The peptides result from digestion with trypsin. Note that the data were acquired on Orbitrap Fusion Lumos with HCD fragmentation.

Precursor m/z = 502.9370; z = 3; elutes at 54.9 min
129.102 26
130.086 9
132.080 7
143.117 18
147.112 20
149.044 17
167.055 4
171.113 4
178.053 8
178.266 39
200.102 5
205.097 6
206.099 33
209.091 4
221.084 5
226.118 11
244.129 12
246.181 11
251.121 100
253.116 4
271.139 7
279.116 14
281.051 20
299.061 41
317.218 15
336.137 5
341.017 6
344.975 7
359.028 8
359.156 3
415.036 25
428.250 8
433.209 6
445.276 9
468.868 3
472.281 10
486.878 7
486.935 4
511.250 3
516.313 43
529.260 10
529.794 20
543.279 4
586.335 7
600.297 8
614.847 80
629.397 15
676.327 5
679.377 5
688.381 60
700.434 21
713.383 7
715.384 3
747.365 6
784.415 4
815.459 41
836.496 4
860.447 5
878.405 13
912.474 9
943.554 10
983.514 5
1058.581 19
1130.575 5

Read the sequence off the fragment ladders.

The precursor is at m/z 502.9370, its charge is 3+, and its neutral mass is 1505.789 Da.

Series: y; read from: C-terminus; start: water plus a proton (19.018):
y1 147.112: +128.094 = K
y2 246.181: +99.069 = V
y3 317.218: +71.037 = A
y4 445.276: +128.058 = Q
y5 516.313: +71.037 = A
y6 629.397: +113.084 = L/I
y7 700.434: +71.037 = A
y8 815.459: +115.025 = D
y9 943.554: +128.095 = K
y10 1058.581: +115.027 = D
End of the y ladder to MH+: 448.22 = a stretch of undetermined residues

Start at 1.007 (a proton) and follow the b series from the N-terminus:
b2 279.116: +278.109 = a gap, perhaps D + Y, or F + M
b3 336.137: +57.021 = G
b? 878.405: +542.268 = a stretch of undetermined residues

Joining the ladders at b 336.137 and y 1058.581: 113.09 = L/I

These singly charged ions give only part of the sequence: {278.109}GLDKDALAQAVK. Leu and Ile weigh the same, so both are written L.

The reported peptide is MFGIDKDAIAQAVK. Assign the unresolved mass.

MF weighs 278.109, for the gap of 278.109.
The whole peptide comes to 1505.791 Da, against 1505.789 measured.

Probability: 0.99
Identified fragments:
y(1)-H2O: 129.102
y(1)-NH3: 130.086
internal GI-CO: 143.117
y(1): 147.112
internal GI: 171.113
internal AQ: 200.102
internal FG: 205.097
internal DK: 244.129
y(2): 246.181
a(2): 251.121
internal AQA: 271.139
b(2): 279.116
y(3): 317.218
b(3): 336.137
internal DKD: 359.156
y(4)-NH3: 428.250
internal FGID: 433.209
y(4): 445.276
y(9)++: 472.281
y(5): 516.313
y(10)++: 529.794
y(11)++: 586.335
y(12)++: 614.847
y(6): 629.397
y(13)-H2O++: 679.377
y(13)++: 688.381
y(7): 700.434
y(8): 815.459
b(8): 878.405
y(9): 943.554
y(10): 1058.581